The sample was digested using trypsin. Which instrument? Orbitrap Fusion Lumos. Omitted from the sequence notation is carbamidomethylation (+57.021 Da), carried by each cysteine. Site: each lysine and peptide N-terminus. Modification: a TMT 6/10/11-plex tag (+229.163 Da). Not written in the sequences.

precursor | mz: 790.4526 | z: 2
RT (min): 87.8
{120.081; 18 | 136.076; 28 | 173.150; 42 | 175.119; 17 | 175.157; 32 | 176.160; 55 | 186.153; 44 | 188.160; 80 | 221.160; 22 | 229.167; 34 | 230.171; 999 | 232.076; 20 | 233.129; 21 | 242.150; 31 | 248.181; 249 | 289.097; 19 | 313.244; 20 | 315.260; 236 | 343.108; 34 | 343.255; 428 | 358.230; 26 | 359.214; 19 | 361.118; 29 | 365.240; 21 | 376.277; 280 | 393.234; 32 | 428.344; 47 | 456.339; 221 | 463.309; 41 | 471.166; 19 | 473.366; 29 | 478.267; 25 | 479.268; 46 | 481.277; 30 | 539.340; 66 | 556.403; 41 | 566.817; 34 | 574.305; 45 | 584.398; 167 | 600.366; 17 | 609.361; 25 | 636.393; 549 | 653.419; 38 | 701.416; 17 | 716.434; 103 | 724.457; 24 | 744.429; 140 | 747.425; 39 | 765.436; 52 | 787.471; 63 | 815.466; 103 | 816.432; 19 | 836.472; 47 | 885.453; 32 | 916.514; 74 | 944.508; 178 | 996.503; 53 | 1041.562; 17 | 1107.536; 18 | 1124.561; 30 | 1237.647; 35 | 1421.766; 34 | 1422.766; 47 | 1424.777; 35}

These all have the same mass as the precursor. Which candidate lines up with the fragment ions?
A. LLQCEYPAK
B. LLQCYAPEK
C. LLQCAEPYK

The answer is C, LLQCAEPYK. Matched b and y ions by option: 9 for A, 9 for B and 15 for C.

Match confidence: 99%
Identified fragments: {"136.076": "imm. Y", "230.171": "intact tag", "232.076": "internal-CA", "242.150": "internal-LQ", "289.097": "internal-QC", "315.260": "a1", "343.108": "internal-CAE-18", "343.255": "b1", "361.118": "internal-CAE", "376.277": "y1", "428.344": "a2", "456.339": "b2", "539.340": "y2", "556.403": "a3", "584.398": "b3", "636.393": "y3", "716.434": "a4", "744.429": "b4", "747.425": "y4-18", "765.436": "y4", "787.471": "a5", "815.466": "b5", "836.472": "y5", "916.514": "a6", "944.508": "b6", "996.503": "y6", "1041.562": "b7", "1107.536": "y7-17", "1124.561": "y7", "1237.647": "y8"}